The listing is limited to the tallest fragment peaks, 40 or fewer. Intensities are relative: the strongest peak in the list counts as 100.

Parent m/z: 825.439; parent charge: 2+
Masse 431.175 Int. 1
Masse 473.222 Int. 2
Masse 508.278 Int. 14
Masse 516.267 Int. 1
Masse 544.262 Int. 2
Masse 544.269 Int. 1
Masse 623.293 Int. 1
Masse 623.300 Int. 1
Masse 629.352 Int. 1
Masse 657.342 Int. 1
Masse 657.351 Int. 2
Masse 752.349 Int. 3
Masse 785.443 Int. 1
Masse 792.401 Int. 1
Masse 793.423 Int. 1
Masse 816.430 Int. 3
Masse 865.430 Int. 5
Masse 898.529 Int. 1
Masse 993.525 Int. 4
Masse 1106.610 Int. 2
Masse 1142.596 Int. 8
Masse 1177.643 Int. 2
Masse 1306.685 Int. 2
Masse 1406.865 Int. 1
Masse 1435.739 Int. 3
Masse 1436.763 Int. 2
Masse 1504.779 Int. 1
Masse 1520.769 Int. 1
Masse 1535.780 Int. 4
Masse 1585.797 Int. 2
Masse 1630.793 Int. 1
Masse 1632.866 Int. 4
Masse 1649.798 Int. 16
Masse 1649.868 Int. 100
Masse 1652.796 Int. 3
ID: ITEEALKIEDPTYK (near certain, 99%)
Modifications: none
Explained intensity: 79%
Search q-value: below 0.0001
Precursor neutral mass: 1648.863 Da
Stretches of unproven order: I1-T2, P11-K14
Fragment annotation:
TEEA internal: 431.175
b4: 473.222
y4: 508.278
a5: 516.267
b5: 544.262
y5: 623.300
a6: 629.352
b6: 657.342
y6: 752.349
b7: 785.443
p-H2O++: 816.430
y7: 865.430
b8: 898.529
y8: 993.525
y9: 1106.610
b10: 1142.596
y10: 1177.643
y11: 1306.685
y12: 1435.739
p: 1649.868

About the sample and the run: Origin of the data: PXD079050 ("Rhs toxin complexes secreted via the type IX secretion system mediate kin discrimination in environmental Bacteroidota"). In terms of species, the sample is from Chryseobacterium nematophagum. Recorded for this sample: material: culture supernatant (secreted proteins); time: overnight culture; extract: TCA precipitation. Peptides were produced with trypsin as the protease. Mass spectrometer used: timsTOF HT.